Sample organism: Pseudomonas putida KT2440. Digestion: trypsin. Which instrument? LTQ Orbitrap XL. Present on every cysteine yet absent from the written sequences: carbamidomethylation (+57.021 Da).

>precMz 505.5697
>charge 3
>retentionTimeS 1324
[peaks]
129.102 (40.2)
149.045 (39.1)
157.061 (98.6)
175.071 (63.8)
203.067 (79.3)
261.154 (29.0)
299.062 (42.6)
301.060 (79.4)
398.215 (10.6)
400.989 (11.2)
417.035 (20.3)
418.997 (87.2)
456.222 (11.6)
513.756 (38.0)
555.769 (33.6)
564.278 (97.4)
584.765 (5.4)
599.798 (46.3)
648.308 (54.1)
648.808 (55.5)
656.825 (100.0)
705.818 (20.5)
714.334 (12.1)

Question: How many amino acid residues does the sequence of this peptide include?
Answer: 14 residues.

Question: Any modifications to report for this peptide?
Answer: None.

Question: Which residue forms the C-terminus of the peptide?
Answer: Lysine, K.

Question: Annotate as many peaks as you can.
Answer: 129.102 y1-H2O | 175.071 a2 | 203.067 b2 | 261.154 y2 | 398.215 y3 | 513.756 y9(2+) | 555.769 y10-NH3(2+) | 564.278 y10(2+) | 599.798 y11(2+) | 648.308 y12-NH3(2+) | 648.808 y12-NH3(2+) 13C | 656.825 y12(2+) | 705.818 y13-NH3(2+) | 714.334 y13(2+)

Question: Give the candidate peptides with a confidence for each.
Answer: SDNATTRAEGNHNK (prob. 0.99)

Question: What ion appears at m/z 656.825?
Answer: The signal at m/z 656.825 is annotated y12(2+): the last 12 residues (NATTRAEGNHNK), charge 2+.

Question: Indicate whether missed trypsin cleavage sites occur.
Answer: Number missed: 1, directly after R7.

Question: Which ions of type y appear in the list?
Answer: y2, y3, y9, y10, y11, y12 and y13.

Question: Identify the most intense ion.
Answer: Assignment for m/z 656.825: y12(2+), i.e. the last 12 residues (NATTRAEGNHNK), charge 2+.